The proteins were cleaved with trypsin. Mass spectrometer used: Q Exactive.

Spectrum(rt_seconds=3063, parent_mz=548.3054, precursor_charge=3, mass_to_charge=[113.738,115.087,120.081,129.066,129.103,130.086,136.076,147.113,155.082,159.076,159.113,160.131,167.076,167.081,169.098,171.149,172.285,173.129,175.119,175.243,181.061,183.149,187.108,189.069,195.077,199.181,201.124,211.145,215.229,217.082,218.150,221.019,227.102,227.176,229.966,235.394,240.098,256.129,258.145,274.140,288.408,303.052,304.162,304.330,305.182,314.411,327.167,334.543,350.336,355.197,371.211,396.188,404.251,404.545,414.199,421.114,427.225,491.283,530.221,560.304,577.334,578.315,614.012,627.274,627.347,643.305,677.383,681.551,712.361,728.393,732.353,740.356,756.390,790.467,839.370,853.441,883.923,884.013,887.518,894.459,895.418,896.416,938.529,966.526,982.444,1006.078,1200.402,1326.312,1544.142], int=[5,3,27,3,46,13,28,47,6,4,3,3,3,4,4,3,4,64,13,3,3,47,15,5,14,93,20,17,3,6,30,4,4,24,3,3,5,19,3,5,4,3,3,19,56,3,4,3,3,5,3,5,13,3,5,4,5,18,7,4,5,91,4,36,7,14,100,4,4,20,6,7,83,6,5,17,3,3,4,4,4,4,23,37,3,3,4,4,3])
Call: LIDREEPIVSSVSAK
Estimated confidence: very strong, 99%
PTMs: none | Elemental formula: C71H123N19O25 | Monoisotopic mass: 1641.8938 Da | Observed mass: 1641.894 Da | Residues the ladder does not order: D3-E5
Peaks accounted for: y1 147.11, y2 218.15, y3 305.18, y4 404.25, y5 491.28, y6 578.32, y7 677.38, y8 790.47, y9 887.52, b2 227.18, b5 627.35, b6 756.39, b7 853.44, b7^2 427.23, b8 966.53, y1-H2O 129.10, y1-NH3 130.09, y2-NH3 201.12, y6-H2O 560.30, a2 199.18, a6 728.39, a8 938.53, SA internal 159.08, VS-CO internal 159.11, VS-H2O internal 169.10, PI-CO internal 183.15, VS internal 187.11, PI internal 211.15, EP internal 227.10, VSS-H2O internal 256.13, VSA internal 258.15, VSS internal 274.14, DREE internal 530.22